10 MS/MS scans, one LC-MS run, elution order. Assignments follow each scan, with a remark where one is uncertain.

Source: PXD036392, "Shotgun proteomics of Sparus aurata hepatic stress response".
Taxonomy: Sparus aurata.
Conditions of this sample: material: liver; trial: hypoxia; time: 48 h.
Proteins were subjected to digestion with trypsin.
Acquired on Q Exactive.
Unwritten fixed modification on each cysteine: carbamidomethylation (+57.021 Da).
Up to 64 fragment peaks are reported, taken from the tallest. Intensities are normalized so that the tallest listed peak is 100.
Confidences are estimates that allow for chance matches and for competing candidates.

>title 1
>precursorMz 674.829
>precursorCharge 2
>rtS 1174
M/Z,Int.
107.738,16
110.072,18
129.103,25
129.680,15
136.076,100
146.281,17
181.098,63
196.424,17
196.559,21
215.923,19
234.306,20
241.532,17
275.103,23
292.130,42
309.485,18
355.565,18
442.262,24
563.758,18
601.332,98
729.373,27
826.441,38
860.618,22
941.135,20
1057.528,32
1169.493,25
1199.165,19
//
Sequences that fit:
#1 YQSGSPQPSAAQK, 90%
Chemical formula: C57H89N17O21; Calculated mass: 1347.6419 Da; Share of listed intensity explained: 46%
Ions assigned: y6 601.332, y8 826.441, y11 1057.528, b2 292.130, y1-H2O 129.103, b2-NH3 275.103, imm Y 136.076

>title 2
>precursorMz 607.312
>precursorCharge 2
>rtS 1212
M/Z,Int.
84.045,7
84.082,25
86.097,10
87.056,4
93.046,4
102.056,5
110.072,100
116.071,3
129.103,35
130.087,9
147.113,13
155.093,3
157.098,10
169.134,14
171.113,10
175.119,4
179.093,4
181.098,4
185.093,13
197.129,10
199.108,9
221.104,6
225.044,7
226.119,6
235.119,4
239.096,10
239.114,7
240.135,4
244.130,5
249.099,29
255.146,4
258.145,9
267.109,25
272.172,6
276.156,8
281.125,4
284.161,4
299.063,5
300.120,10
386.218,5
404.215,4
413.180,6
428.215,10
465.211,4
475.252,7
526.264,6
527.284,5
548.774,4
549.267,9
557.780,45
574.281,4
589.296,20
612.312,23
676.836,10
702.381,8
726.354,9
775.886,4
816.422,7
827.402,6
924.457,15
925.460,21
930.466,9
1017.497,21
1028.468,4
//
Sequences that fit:
#1 VPSNNINAQEK, 99%
Chemical formula: C50H84N16O19; Calculated mass: 1212.6099 Da; Share of listed intensity explained: 42%
Ions assigned: y1 147.113, y2 276.156, y3 404.215, y4 475.252, y5 589.296, y6 702.381, y7 816.422, y8 930.466, y9 1017.497, y10++ 557.780, b2 197.129, b3 284.161, y1-H2O 129.103, y1-NH3 130.087, y2-H2O 258.145, y10-H2O++ 548.774, y10-NH3++ 549.267, a2 169.134, internal PSNN 413.180, internal PSNNI 526.264, imm E-H2O 84.045, imm K-NH3 84.082, imm L/I 86.097, imm N 87.056, imm E 102.056

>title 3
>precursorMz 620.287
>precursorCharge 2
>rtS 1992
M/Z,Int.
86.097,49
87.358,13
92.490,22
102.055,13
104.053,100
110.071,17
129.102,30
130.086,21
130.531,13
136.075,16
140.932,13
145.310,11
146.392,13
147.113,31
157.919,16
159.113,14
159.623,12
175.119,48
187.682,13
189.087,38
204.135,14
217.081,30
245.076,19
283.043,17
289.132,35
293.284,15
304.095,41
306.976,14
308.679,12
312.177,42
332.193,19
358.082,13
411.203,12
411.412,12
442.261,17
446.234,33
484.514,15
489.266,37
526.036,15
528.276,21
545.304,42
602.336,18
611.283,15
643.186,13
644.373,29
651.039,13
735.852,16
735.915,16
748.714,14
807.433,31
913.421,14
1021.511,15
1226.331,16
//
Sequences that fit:
#1 MGDEYVVNGQK, 99%
Chemical formula: C52H82N14O19S; Calculated mass: 1238.5601 Da; Share of listed intensity explained: 37%
Ions assigned: y1 147.113, y3 332.193, y4 446.234, y5 545.304, y6 644.373, y7 807.433, b3 304.095, y1-H2O 129.102, y1-NH3 130.086, y5-NH3 528.276, parent-H2O++ 611.283, imm E 102.055, imm M 104.053, imm Y 136.075

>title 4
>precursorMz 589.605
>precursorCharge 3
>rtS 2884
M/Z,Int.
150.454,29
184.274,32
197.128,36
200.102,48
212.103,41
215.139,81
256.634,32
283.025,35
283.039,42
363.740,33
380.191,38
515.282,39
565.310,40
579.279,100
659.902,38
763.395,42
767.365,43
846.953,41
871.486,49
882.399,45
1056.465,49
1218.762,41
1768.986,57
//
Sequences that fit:
#1 MTPNPAVSSDSDVQYR, 90%
Chemical formula: C73H115N21O28S; Calculated mass: 1765.7941 Da; Share of listed intensity explained: 17%
Ions assigned: y4 565.310, y6 767.365, y7 882.399, y9 1056.465

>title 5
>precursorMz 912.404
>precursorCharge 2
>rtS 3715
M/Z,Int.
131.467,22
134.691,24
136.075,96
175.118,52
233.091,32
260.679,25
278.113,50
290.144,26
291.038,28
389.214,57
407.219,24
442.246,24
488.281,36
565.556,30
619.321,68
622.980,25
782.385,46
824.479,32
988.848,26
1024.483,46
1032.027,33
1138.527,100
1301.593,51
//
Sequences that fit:
#1 YNSGTYNNQYMVVDR, 99%
Chemical formula: C78H114N22O27S; Calculated mass: 1822.7944 Da; Share of listed intensity explained: 66%
Ions assigned: y1 175.118, y2 290.144, y3 389.214, y4 488.281, y5 619.321, y6 782.385, y8 1024.483, y9 1138.527, y10 1301.593, b2 278.113, imm Y 136.075

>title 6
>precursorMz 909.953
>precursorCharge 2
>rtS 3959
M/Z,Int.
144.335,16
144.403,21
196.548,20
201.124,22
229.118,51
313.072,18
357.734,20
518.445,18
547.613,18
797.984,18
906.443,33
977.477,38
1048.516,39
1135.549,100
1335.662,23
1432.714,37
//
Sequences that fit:
#1 VEASPSISAATTNQTWR, 90%
Chemical formula: C77H123N23O28; Calculated mass: 1817.8908 Da; Share of listed intensity explained: 70%
Ions assigned: y7 906.443, y8 977.477, y9 1048.516, y10 1135.549, y12 1335.662, y13 1432.714, b2 229.118, a2 201.124

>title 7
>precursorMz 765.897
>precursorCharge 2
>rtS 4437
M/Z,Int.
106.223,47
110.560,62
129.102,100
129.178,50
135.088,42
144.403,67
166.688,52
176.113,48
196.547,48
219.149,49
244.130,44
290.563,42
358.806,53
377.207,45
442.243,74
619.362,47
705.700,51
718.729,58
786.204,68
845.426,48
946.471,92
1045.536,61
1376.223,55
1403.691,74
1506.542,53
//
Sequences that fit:
#1 KDELVTNWEQIR, 90%
Chemical formula: C67H107N19O22; Calculated mass: 1529.7838 Da; Share of listed intensity explained: 17%
Ions assigned: y6 845.426, y7 946.471, y8 1045.536, b2 244.130

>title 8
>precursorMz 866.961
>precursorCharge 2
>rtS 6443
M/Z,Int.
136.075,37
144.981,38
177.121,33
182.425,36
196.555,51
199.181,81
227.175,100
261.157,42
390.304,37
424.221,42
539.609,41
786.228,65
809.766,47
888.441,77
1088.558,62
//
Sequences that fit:
#1 IILSSMSLGDDVQLNK, 90%
Chemical formula: C74H129N19O26S; Calculated mass: 1731.9077 Da; Share of listed intensity explained: 46%
Ions assigned: y2 261.157, y8 888.441, y10 1088.558, b2 227.175, a2 199.181

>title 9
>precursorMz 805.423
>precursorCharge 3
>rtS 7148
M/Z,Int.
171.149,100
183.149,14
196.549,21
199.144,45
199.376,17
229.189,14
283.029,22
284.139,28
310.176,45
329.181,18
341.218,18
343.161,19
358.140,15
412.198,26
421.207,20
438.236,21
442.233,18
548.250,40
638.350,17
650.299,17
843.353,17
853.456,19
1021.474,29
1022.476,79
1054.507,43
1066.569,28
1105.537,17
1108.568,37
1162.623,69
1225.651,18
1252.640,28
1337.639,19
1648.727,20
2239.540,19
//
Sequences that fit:
#1 VVGGEVARPNSWPWQISLQYK, 90%
Chemical formula: C112H168N30O30; Calculated mass: 2413.2543 Da; Share of listed intensity explained: 53%
Ions assigned: y2 310.176, y3 438.236, y5 638.350, y9 1162.623, y19++ 1108.568, b2 199.144, b5 442.233, b11 1066.569, b12 1252.640, y3-NH3 421.207, a2 171.149, internal WP 284.139, internal QIS 329.181, internal VGGE 343.161, internal PWQ 412.198

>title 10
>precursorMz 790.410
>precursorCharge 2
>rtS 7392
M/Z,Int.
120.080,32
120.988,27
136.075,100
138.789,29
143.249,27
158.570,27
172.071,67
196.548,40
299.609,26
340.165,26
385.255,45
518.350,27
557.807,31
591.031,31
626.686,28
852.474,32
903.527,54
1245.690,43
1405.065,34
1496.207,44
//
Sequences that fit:
#1 NGYVKTCVIPLCR, 60%
#2 other, 40%
Ions assigned: b2 172.071, b11 1245.690, imm Y 136.075